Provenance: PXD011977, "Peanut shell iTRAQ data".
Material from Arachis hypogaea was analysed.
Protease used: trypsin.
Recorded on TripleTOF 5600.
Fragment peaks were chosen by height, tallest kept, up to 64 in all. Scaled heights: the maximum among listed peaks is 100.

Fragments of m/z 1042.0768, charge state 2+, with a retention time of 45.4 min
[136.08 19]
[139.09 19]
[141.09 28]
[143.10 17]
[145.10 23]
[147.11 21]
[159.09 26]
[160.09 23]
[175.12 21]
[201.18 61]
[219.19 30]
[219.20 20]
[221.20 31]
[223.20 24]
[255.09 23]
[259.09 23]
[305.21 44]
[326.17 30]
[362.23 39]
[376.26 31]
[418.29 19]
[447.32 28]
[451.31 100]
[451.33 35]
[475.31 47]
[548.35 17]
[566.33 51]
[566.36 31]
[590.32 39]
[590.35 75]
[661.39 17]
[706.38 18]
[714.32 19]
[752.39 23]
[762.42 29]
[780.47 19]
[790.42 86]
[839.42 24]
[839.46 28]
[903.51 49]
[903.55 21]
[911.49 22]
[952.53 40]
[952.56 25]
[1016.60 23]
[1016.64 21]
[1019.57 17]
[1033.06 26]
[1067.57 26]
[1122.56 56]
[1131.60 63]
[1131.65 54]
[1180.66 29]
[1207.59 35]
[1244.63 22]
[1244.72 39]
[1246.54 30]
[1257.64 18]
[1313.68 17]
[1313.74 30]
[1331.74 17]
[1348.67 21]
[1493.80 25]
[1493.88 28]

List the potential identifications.
[+304.2054]-GLDAELLDLSWN[+0.9840]K[+304.2054]
Reliability: secure

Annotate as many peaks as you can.
305.21 → whole tag
362.23 → b(1)
447.32 → a(2)
451.31 → y(1)
475.31 → b(2)
590.35 → b(3)
661.39 → b(4)
790.42 → b(5)
839.46 → y(4)
903.51 → b(6)
952.53 → y(5)
1016.60 → b(7)
1033.06 → precursor-H2O++
1067.57 → y(6)
1131.60 → b(8)
1180.66 → y(7)
1244.72 → b(9)
1313.74 → b(10)-H2O
1331.74 → b(10)
1493.80 → y(10)

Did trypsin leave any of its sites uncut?
Missed cleavages: none.